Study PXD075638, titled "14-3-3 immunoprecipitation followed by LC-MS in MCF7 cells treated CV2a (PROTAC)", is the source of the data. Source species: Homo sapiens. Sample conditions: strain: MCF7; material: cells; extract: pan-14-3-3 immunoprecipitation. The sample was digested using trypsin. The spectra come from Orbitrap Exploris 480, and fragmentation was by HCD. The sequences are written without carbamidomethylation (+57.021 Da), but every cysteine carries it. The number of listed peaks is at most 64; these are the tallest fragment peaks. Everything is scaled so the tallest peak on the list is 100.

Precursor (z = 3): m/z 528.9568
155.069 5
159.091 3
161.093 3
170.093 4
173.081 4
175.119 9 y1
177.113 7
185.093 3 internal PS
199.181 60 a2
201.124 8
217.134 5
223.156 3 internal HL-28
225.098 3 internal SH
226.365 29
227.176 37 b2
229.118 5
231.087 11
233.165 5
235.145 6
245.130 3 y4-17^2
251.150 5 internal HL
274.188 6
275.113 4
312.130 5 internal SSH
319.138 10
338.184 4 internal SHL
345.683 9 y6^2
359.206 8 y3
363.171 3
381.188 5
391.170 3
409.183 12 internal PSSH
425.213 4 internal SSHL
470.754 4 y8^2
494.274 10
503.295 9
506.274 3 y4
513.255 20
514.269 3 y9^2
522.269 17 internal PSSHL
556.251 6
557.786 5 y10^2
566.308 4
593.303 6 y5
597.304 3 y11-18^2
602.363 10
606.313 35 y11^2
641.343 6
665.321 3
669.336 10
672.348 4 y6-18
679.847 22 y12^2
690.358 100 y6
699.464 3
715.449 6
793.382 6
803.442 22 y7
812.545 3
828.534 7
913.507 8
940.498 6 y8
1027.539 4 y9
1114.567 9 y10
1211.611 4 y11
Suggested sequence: LLFPSSHLPSFPSR (high, 99%)
Elemental formula: C75H113N19O19
Theoretical neutral mass: 1583.8460 Da
Precursor mass error: +1.6 ppm
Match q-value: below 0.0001
From protein: Phosphatidylinositol 4-phosphate 3-kinase C2 domain-containing subunit beta (PIK3C2B, O00750)
Stretches of unproven order: P12-S13